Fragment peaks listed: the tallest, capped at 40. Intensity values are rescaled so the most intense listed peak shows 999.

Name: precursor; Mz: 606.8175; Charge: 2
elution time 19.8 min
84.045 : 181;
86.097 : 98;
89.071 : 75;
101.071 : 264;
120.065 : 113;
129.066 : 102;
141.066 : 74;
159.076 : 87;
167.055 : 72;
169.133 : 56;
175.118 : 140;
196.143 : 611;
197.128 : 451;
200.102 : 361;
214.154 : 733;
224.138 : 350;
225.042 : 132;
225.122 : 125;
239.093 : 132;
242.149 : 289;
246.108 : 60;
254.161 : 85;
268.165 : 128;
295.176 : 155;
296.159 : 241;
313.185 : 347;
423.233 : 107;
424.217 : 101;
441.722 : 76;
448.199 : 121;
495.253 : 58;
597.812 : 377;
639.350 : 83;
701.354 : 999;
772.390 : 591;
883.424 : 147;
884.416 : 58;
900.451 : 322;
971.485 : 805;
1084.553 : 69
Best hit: QLAQAPRPSSGT - very strong
PTMs: none | Molecular formula: C50H85N17O18 | Mass error: -4.5 ppm | Matched intensity: 77% | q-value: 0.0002 | Protein: Uncharacterized protein (NITMOv2_0486, A0A0K2G8L4) | Protein positions: 96-107
Ion assignments:
* 120.065 = y_1
* 448.199 = y_5
* 701.354 = y_7
* 772.390 = y_8
* 900.451 = y_9
* 971.485 = y_10
* 242.149 = b_2
* 313.185 = b_3
* 159.076 = y_2-H2O
* 246.108 = y_3-H2O
* 883.424 = y_9-NH3
* 441.722 = y_9-H2O^2+
* 224.138 = b_2-H2O
* 225.122 = b_2-NH3
* 295.176 = b_3-H2O
* 296.159 = b_3-NH3
* 423.233 = b_4-H2O
* 424.217 = b_4-NH3
* 495.253 = b_5-NH3
* 101.071 = a_1
* 214.154 = a_2
* 597.812 = precursor-H2O^2+
* 200.102 = AQ internal
* 254.161 = PR internal
* 84.045 = Q-NH3 immonium
* 86.097 = L/I immonium

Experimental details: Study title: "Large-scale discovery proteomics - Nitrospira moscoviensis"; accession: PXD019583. The sample originates from Nitrospira moscoviensis. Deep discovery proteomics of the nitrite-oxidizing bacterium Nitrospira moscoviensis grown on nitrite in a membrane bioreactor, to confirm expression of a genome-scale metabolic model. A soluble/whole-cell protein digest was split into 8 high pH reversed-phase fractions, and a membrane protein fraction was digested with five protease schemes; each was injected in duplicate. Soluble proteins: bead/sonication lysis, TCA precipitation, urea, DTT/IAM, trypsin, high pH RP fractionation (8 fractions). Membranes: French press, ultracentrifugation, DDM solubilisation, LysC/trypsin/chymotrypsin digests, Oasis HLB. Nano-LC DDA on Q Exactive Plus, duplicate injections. Sample details: run type: fraction series; strain: M-1; genome: NZ_CP011801.1; material: cells; medium: NOB mineral salts medium with nitrite; setting: membrane bioreactor, steady state; extract: soluble protein fraction, high pH reversed-phase fractionated; fraction: high pH fraction 3. For digestion, trypsin was used.